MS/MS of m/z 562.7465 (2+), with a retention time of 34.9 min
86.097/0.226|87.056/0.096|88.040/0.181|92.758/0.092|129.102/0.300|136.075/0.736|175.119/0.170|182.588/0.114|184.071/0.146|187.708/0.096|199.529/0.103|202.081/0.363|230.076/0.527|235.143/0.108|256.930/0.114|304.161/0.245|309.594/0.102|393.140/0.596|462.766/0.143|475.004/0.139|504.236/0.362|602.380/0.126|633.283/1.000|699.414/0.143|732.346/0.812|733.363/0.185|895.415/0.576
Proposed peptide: NDYVEAEER (firm)
Modified residues: none; Chemical formula: C46H69N13O20; Theoretical neutral mass: 1123.4782 Da; Protein: Stage IV sporulation protein A (BATR1942_09270, A0ABM5LYL6); Residues: 163-171; Taxon: Bacillus atrophaeus; Neutral mass: 1123.478 Da; Order taken from the database: N1-D2, A6-E7
Identified fragments: 87.056 is a1+ | 88.040 is immonium D | 136.075 is immonium Y | 175.119 is y1+ | 202.081 is a2+ | 230.076 is b2+ | 304.161 is y2+ | 393.140 is b3+ | 504.236 is y4+ | 633.283 is y5+ | 732.346 is y6+ | 895.415 is y7+

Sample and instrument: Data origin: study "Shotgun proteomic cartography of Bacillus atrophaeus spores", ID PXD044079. The sample was prepared from Bacillus atrophaeus ATCC 9372. The sample: strain: ATCC 9372; material: spores; extract: SDS-PAGE single band, trypsin digest. Proteins were digested with trypsin. These spectra were measured on Q Exactive HF.